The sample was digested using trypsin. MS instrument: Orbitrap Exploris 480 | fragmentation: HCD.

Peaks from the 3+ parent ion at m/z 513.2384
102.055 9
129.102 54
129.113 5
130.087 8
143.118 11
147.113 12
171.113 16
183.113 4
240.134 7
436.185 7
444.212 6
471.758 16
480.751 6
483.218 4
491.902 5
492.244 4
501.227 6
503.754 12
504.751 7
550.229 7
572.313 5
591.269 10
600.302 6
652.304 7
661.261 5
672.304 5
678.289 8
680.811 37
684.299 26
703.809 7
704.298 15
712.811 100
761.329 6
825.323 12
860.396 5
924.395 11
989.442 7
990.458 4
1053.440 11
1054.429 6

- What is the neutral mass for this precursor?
  Subtract 1.00728 from the m/z and multiply the result by 3: 1536.693 Da.

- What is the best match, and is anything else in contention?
  LGGEKEVM(+15.99)QNC(+57.02)EK
P(correct): 99%

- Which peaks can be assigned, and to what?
  102.06,imm E
129.10,y1-H2O
130.09,y1-NH3
143.12,a2
147.11,y1
171.11,b2
436.19,y3
444.21,int GEKE
491.90,precursor-CH4SO 3+
550.23,y4
591.27,y9 2+
652.30,y11-CH4SO 2+
661.26,y5-NH3
678.29,y5
680.81,y12-CH4SO 2+
684.30,y11 2+
703.81,y12-H2O 2+
704.30,y12-NH3 2+
712.81,y12 2+
761.33,y6-CH4SO
825.32,y6
860.40,y7-CH4SO
924.40,y7
989.44,y8-CH4SO
1053.44,y8

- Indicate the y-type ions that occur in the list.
  y1, y3, y4, y5, y6, y7, y8, y9, y11 and y12.

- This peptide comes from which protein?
  dTDP-4-dehydrorhamnose reductase (rfbD, A0A414L7I8, Bacteroides intestinalis), residues 131 to 143; number of other genes with the same peptide: 1.

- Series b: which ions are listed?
  b2.